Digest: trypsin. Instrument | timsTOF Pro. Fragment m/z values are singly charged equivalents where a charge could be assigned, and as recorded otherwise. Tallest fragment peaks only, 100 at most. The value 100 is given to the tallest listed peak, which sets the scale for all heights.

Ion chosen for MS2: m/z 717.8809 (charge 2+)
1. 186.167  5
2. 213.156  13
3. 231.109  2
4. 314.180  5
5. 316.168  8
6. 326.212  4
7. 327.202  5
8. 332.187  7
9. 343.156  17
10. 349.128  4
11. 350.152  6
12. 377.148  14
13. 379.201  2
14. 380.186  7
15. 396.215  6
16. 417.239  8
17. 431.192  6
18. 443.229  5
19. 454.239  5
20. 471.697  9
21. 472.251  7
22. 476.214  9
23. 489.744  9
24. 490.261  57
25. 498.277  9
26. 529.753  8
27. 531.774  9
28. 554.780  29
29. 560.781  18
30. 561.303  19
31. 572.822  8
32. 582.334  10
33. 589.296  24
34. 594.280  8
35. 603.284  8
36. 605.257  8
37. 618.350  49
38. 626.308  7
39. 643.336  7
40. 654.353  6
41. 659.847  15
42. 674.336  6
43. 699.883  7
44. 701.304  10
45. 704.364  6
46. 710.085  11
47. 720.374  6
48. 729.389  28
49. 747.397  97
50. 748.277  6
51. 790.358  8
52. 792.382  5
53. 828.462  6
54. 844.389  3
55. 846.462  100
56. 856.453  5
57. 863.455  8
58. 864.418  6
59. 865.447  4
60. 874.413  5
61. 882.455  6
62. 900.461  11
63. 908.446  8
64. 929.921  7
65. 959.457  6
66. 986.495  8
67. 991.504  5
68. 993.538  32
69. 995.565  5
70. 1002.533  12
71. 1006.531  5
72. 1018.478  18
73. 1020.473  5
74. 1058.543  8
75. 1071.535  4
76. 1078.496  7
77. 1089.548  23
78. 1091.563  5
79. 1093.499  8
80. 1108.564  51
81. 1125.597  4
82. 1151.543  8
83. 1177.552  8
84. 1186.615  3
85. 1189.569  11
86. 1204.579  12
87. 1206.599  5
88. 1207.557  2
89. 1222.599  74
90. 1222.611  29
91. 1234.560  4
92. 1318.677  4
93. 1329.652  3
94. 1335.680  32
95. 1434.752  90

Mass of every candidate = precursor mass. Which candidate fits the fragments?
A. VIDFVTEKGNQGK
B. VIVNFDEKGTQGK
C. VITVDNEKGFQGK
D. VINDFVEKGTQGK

Answer: D
Looking at matched b and y ions, we get 4 for A, 8 for B, 5 for C and 14 for D.

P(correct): 99%
Annotation:
* 213.156 = b2
* 314.180 = y3-H2O
* 327.202 = b3
* 332.187 = y3
* 472.251 = y5-H2O
* 476.214 = NDFV internal
* 490.261 = y5
* 554.780 = y10^2
* 561.303 = a5
* 589.296 = b5
* 603.284 = y11-NH3^2
* 618.350 = y6
* 659.847 = y12-NH3^2
* 729.389 = y7-H2O
* 747.397 = y7
* 828.462 = y8-H2O
* 846.462 = y8
* 993.538 = y9
* 1002.533 = b9
* 1108.564 = y10
* 1204.579 = y11-H2O
* 1222.611 = y11
* 1318.677 = y12-NH3
* 1335.680 = y12
* 1434.752 = p